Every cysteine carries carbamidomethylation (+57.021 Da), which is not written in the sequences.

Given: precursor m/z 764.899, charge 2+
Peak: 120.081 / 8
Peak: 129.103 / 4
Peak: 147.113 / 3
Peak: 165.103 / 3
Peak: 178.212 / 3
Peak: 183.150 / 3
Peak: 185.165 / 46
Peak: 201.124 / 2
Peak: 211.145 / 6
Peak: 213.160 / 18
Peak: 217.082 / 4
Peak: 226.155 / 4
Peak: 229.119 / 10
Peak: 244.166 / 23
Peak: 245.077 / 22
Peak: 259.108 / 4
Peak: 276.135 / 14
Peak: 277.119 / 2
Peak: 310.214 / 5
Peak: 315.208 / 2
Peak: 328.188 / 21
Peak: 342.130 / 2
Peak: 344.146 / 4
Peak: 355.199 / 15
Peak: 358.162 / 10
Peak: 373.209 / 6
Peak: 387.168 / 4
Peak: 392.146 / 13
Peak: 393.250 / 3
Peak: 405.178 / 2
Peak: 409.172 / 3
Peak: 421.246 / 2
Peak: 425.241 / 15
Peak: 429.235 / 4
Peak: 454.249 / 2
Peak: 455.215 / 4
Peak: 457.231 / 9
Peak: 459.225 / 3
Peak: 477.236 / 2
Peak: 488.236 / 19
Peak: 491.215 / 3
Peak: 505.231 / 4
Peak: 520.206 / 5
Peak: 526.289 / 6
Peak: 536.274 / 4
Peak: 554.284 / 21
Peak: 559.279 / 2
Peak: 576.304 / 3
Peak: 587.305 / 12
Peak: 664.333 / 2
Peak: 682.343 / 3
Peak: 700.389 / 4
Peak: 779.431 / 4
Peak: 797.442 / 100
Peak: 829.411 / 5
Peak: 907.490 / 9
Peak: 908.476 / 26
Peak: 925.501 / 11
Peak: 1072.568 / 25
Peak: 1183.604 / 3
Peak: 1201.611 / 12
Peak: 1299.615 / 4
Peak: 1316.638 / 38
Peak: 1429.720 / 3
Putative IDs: not identified
Measured neutral mass: 1527.783 Da

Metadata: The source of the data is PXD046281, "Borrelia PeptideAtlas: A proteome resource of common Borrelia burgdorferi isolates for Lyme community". Taxonomy: Borreliella burgdorferi. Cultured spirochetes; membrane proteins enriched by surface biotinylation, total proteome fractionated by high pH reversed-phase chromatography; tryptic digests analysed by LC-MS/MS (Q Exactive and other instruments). Sample details: run type: fraction series; strain: B31-5A4; extract: total proteome, high pH reversed-phase fractionation; fraction: fraction 10.